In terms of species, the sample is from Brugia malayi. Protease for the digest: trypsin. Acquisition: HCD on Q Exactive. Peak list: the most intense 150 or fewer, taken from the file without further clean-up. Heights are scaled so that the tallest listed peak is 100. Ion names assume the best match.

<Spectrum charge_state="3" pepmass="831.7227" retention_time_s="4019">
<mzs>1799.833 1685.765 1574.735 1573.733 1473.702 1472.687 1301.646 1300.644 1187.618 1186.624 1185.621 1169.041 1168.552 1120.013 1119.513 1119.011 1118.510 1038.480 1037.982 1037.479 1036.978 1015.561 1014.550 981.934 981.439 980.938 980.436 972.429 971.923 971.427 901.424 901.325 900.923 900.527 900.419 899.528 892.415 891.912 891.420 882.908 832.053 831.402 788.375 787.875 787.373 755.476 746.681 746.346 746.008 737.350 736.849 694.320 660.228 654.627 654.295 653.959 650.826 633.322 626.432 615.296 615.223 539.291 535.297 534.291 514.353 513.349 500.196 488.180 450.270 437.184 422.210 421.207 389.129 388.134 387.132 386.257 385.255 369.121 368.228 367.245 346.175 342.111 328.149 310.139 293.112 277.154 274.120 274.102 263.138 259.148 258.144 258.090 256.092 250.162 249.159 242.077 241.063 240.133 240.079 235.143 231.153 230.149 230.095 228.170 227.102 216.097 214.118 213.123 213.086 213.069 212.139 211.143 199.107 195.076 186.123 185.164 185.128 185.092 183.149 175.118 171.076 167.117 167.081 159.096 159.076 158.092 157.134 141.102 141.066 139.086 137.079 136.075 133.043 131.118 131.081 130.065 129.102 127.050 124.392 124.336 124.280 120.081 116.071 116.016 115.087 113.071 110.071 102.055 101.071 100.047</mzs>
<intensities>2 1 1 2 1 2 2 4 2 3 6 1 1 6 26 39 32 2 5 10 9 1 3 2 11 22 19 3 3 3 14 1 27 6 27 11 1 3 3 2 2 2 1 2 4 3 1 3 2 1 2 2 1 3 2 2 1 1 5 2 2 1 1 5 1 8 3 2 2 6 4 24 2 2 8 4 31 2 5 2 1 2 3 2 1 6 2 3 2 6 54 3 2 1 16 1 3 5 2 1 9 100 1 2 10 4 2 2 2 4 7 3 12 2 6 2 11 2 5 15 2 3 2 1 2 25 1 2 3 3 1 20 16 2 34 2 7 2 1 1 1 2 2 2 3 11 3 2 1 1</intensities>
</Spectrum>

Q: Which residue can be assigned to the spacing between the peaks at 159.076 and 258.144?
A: The match is valine (V): gap 99.068, residue mass 99.068.

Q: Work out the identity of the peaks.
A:
* 175.118 = y(1)
* 385.255 = y(3)
* 513.349 = y(4)
* 626.432 = y(5)
* 755.476 = y(6)
* 899.528 = y(8)
* 450.270 = y(8)++
* 1014.550 = y(9)
* 1185.621 = y(11)
* 1300.644 = y(12)
* 650.826 = y(12)++
* 1472.687 = y(14)
* 736.849 = y(14)++
* 1573.733 = y(15)
* 787.373 = y(15)++
* 1799.833 = y(17)
* 900.419 = y(17)++
* 980.436 = y(18)++
* 1036.978 = y(19)++
* 1118.510 = y(20)++
* 746.008 = y(20)+++
* 159.076 = b(1)
* 258.144 = b(2)
* 421.207 = b(3)
* 534.291 = b(4)
* 694.320 = b(5)
* 158.092 = y(1)-NH3
* 367.245 = y(3)-H2O
* 368.228 = y(3)-NH3
* 1685.765 = y(16)-NH3
* 891.420 = y(17)-H2O++
* 971.427 = y(18)-H2O++
* 240.133 = b(2)-H2O
* 131.081 = a(1)
* 230.149 = a(2)
* 183.149 = PL-CO internal
* 199.107 = PE-CO internal
* 211.143 = PL internal
* 227.102 = PE internal
* 230.095 = C[Carbamidomethyl]P-CO internal
* 235.143 = VY-CO internal
* 249.159 = YI-CO internal
* 256.092 = TGD-H2O internal
* 258.090 = C[Carbamidomethyl]P internal
* 263.138 = VY internal
* 274.102 = TGD internal
* 274.120 = IC[Carbamidomethyl] internal
* 277.154 = YI internal
* 310.139 = PET-H2O internal
* 328.149 = PET internal
* 369.121 = C[Carbamidomethyl]PE-H2O internal
* 387.132 = C[Carbamidomethyl]PE internal
* 389.129 = TGDD internal
* 437.184 = YIC[Carbamidomethyl] internal
* 488.180 = C[Carbamidomethyl]PET internal
* 500.196 = PETGD internal
* 615.223 = PETGDD internal
* 102.055 = imm. E
* 133.043 = imm. C(cam)
* 136.075 = imm. Y
* 137.079 = imm. Y iso1
* 159.096 = y(1)-NH3 iso1
* 231.153 = a(2) iso1
* 250.162 = YI-CO internal iso1
* 259.148 = b(2) iso1
* 386.257 = y(3) iso1
* 388.134 = C[Carbamidomethyl]PE internal iso1
* 422.210 = b(3) iso1
* 514.353 = y(4) iso1
* 535.297 = b(4) iso1
* 737.350 = y(14)++ iso1
* 746.346 = y(20)+++ iso1
* 746.681 = y(20)+++ iso2
* 787.875 = y(15)++ iso1
* 788.375 = y(15)++ iso2
* 900.527 = y(8) iso1
* 900.923 = y(17)++ iso1
* 901.424 = y(17)++ iso2
* 971.923 = y(18)-H2O++ iso1
* 972.429 = y(18)-H2O++ iso2
* 980.938 = y(18)++ iso1
* 981.439 = y(18)++ iso2
* 981.934 = y(18)++ iso3
* 1015.561 = y(9) iso1
* 1037.479 = y(19)++ iso1
* 1037.982 = y(19)++ iso2
* 1038.480 = y(19)++ iso3
* 1119.011 = y(20)++ iso1
* 1119.513 = y(20)++ iso2
* 1120.013 = y(20)++ iso3
* 1186.624 = y(11) iso1
* 1187.618 = y(11) iso2
* 1301.646 = y(12) iso1
* 1473.702 = y(14) iso1
* 1574.735 = y(15) iso1

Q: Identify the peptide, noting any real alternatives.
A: [Carbamidomethyl]-TVYIC[Carbamidomethyl]PETGDDGNDGSELKPLR [90%]